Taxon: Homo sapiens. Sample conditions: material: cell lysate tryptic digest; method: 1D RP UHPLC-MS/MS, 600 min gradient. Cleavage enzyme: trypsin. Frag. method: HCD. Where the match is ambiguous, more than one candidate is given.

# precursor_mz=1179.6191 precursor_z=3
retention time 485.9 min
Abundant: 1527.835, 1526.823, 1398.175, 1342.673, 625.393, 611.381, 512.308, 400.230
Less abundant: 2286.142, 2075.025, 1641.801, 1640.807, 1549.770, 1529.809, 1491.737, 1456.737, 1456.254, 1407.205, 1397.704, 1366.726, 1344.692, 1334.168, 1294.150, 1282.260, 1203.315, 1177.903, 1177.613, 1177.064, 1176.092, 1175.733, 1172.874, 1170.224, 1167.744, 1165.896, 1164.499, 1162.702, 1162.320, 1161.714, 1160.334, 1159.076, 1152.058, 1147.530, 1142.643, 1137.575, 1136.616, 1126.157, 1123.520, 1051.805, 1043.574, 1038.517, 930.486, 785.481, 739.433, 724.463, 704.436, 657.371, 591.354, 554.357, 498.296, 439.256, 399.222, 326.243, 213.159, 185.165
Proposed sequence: VLIIDAVQ(+0.98)PGNILDSFTVC(+57.02)NSHVLC(+57.02)IASVPGAR (prob. 85%); alternatively VLIIDAVQPGNILDSFTVC(+57.02)NSHVLC(+57.02)IASVPGAR as its M+1 isotope (prob. 10%)
PTMs: deamidation on Q8, carbamidomethylation on C19 and carbamidomethylation on C25 | Molecular formula: C155H254N42O48S2 | Mass error: +5.3 ppm | Explained intensity: 46% | Backbone bonds with an ion: 17 of 32 | Protein: C-Jun-amino-terminal kinase-interacting protein 4 (SPAG9, O60271) | Taxon: Homo sapiens | Measured neutral mass: 3535.835 Da | Residues the ladder does not order: V1-L2, G10-I12, L13-D14, S15-V18, C19-N20, S21-H22, C25-I26, A27-V29, P30-R33
Fragment matches under the best match:
- y4, 400.23
- y7, 657.37
- y9, 930.49
- y10, 1043.57
- y11, 1142.64
- y13, 1366.73
- y15, 1640.81
- y19, 2075.03
- y21²⁺, 1152.06
- y24²⁺, 1294.15
- y25²⁺, 1342.67
- y26²⁺, 1407.21
- y27²⁺, 1456.74
- y29²⁺, 1549.77
- b2, 213.16
- b3, 326.24
- b5, 554.36
- b6, 625.39
- b7, 724.46
- y21-NH3, 2286.14
- y25-NH3²⁺, 1334.17
- y26-H2O²⁺, 1398.18
- a2, 185.17
- y15 M+1, 1641.80